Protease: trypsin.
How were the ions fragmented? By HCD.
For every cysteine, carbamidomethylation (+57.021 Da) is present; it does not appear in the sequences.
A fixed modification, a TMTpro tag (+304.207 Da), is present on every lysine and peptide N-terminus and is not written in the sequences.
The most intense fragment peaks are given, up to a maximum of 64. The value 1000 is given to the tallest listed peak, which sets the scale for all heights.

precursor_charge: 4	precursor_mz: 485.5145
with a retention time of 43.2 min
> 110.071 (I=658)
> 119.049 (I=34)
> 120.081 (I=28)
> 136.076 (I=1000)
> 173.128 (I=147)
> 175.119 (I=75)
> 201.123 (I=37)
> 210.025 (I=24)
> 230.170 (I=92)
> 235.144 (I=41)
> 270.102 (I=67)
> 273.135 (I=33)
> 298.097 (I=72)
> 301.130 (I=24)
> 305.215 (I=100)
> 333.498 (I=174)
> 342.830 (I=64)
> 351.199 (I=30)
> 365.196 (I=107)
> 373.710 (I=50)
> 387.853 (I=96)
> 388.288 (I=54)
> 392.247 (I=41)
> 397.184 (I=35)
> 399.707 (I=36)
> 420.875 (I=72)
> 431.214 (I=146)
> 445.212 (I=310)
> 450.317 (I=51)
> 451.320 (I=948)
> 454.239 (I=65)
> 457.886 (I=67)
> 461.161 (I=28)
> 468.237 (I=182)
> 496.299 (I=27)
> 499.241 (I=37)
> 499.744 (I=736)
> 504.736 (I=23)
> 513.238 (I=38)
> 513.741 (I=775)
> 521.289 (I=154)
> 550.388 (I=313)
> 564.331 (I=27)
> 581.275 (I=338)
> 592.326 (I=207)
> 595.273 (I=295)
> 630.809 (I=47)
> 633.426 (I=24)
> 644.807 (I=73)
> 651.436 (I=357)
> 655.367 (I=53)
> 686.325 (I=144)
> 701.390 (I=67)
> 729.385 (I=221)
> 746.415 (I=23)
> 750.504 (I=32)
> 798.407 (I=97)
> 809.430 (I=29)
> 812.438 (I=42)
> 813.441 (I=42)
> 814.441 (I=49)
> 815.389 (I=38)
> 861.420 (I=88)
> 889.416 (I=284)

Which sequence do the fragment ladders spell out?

The neutral mass is 1938.029 Da for the 4+ precursor at m/z 485.5145.

Starting from water plus a proton (19.018), the y series reads from the C-terminus:
y1 451.320: +432.302 = K(+304.21)
y2 550.388: +99.068 = V
y3 651.436: +101.048 = T
y4 750.504: +99.068 = V
MH+ - last y ion: 1188.53 = a gap (residues unknown)

The b series goes from the N-terminus, and its starting value is a proton (1.007):
b1 392.247: +391.240 = S with the terminal +304.21
b2 521.289: +129.042 = E
b3 592.326: +71.037 = A
b4 729.385: +137.059 = H
b5 889.416: +160.031 = C(+57.02)

b 889.416 plus y 750.504 differs from the neutral mass plus two protons by 300.12 = a gap, perhaps H + Y, or N + W

These singly charged ions give only part of the sequence: SEAHC[300.12]VTVK.

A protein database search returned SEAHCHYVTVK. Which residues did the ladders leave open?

HY weighs 300.122, for the gap of 300.12.
Total: 1938.028 Da calculated, 1938.029 Da from the precursor.

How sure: very strong
Marked peaks: 136.076 is Y immonium; 451.320 is y1; 513.741 is b6^2; 110.071 is H immonium; 651.436 is y3; 550.388 is y2; 445.212 is b5^2; 595.273 is b7^2; 889.416 is b5; 729.385 is b4; 592.326 is b3; 521.289 is b2; 173.128 is int. VT-CO; 686.325 is b9-H2O^2; 365.196 is b4^2; 305.215 is whole tag; 861.420 is a5; 644.807 is b8^2; 298.097 is int. HC; 701.390 is a4; 270.102 is int. HC-CO; 342.830 is b6^3; 392.247 is b1; 201.123 is int. VT; 397.184 is b7^3; 273.135 is int. HY-CO; 750.504 is y4; 461.161 is int. CHY; 564.331 is a3; 633.426 is y3-H2O; 301.130 is int. HY; 504.736 is b6-H2O^2